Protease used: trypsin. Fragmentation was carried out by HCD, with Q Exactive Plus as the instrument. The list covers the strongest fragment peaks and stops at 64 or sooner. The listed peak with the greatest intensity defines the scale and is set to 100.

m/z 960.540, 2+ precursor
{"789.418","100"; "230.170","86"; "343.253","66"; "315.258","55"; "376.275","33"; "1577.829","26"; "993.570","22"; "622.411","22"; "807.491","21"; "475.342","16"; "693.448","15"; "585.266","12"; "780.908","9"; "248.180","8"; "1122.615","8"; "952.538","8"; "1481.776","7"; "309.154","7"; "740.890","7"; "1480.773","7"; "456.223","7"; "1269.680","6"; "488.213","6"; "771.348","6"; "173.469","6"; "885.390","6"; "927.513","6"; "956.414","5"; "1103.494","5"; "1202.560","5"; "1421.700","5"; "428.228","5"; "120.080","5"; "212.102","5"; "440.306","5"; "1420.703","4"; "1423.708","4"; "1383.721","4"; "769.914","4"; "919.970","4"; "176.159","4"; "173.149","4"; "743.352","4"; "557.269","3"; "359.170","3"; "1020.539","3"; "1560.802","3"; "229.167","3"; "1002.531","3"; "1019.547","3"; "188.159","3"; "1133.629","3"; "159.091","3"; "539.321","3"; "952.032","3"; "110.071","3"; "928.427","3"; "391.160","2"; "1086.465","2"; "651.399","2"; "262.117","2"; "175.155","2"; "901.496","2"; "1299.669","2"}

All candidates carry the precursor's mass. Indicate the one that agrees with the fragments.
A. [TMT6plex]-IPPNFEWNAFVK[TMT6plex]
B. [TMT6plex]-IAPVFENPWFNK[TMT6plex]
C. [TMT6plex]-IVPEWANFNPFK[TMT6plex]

[TMT6plex]-IPPNFEWNAFVK[TMT6plex] (A). b and y ions with a match: 17 for A, 4 for B and 4 for C.

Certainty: very strong, 99%
Fragment assignments: imm F (120.080); imm W (159.091); internal-PN (212.102); tag ion (230.170); internal-NF (262.117); internal-PPN (309.154); a1 (315.258); b1 (343.253); internal-PNF (359.170); y1 (376.275); internal-NFE (391.160); b2 (440.306); internal-PPNF (456.223); y2 (475.342); internal-PNFE (488.213); internal-PPNFE (585.266); y3 (622.411); b4 (651.399); y4 (693.448); y10(2+) (740.890); internal-PPNFEW (771.348); y11-17(2+) (780.908); y11(2+) (789.418); y5 (807.491); b6 (927.513); prec-17(2+) (952.032); y6 (993.570); y7 (1122.615); y8 (1269.680); y9 (1383.721); y10 (1480.773); y10+i (1481.776); y11-17 (1560.802); y11 (1577.829)